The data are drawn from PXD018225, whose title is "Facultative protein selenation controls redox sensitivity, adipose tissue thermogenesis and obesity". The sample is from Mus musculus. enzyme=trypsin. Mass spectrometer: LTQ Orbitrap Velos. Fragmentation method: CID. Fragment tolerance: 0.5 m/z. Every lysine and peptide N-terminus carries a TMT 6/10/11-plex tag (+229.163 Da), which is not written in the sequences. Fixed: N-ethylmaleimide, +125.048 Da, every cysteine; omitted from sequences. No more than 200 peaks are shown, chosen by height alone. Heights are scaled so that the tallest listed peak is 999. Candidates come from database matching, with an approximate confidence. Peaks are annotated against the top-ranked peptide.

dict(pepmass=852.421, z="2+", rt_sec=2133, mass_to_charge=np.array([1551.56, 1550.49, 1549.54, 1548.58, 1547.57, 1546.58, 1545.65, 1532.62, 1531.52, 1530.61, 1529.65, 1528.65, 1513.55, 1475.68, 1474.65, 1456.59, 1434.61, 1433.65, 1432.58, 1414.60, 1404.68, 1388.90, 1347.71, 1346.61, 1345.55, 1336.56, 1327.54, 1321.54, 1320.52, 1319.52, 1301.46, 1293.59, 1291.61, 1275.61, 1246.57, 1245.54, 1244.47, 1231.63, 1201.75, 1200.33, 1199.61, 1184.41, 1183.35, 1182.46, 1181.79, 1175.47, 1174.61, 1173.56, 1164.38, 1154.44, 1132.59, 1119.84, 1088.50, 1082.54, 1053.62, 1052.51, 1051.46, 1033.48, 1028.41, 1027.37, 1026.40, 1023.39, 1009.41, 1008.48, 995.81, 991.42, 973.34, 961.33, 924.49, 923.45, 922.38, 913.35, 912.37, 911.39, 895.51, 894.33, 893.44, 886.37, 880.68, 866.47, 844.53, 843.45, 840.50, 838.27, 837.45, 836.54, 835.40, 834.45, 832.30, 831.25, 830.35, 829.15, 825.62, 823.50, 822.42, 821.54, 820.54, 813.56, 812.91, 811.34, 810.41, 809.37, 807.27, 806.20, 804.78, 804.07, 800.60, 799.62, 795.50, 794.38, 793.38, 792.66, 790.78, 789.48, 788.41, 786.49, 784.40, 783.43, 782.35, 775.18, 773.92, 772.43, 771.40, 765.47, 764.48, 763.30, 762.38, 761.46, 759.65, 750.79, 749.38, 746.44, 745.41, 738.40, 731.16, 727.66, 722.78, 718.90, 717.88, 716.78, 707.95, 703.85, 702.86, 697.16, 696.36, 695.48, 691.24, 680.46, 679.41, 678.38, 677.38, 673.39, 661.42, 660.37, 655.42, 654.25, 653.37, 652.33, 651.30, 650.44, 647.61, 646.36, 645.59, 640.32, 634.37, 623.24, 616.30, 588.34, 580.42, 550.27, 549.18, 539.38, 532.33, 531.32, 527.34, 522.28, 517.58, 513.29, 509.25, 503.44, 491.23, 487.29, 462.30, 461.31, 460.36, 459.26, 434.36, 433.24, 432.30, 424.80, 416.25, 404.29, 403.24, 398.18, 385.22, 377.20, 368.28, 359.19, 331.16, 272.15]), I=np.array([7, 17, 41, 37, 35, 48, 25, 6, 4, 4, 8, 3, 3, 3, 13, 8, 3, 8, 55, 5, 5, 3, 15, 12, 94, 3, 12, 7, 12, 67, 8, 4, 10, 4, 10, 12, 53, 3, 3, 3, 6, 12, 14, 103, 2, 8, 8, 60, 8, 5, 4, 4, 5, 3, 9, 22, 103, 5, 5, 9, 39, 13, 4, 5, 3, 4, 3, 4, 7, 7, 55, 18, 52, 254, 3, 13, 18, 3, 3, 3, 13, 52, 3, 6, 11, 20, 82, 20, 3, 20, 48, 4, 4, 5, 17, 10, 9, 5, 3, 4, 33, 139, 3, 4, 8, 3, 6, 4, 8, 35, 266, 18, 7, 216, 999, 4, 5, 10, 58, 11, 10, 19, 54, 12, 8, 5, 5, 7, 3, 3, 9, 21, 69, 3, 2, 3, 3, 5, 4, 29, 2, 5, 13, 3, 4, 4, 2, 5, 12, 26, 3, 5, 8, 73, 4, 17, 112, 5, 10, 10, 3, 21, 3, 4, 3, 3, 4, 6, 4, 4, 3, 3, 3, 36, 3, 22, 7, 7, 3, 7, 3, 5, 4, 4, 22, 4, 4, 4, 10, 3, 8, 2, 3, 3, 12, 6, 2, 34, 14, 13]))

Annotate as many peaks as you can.
  522.28 y(4)
  653.37 y(5)
  782.35 y(6)
  911.39 y(7)
  1026.40 y(8)
  1173.56 y(9)
  1244.47 y(10)
  1345.55 y(11)
  359.19 b(1)
  460.36 b(2)
  531.32 b(3)
  678.38 b(4)
  793.38 b(5)
  922.38 b(6)
  1051.46 b(7)
  1182.46 b(8)
  1319.52 b(9)
  1432.58 b(10)
  716.78 b(10)²⁺
  660.37 b(4)-H2O
  843.45 precursor-H2O²⁺
  461.31 b(2) iso1
  532.33 b(3) iso1
  654.25 y(5) iso1
  661.42 b(4)-H2O iso1
  679.41 b(4) iso1
  783.43 y(6) iso1
  794.38 b(5) iso1
  912.37 y(7) iso1
  923.45 b(6) iso1
  1027.37 y(8) iso1
  1052.51 b(7) iso1
  1174.61 y(9) iso1
  1183.35 b(8) iso1
  1245.54 y(10) iso1
  1320.52 b(9) iso1
  1346.61 y(11) iso1
  1433.65 b(10) iso1

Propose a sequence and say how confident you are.
ETAFDEEMHLPR (confidence 99%)

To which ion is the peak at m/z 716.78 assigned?
m/z 716.78, ion b(10)²⁺, the first 10 residues (ETAFDEEMHL), charge 2+.

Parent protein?
G-protein coupled receptor family C group 5 member B (Gprc5b, Q923Z0), residues 317 to 328.

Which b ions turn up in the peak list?
b1, b2, b3, b4, b5, b6, b7, b8, b9 and b10.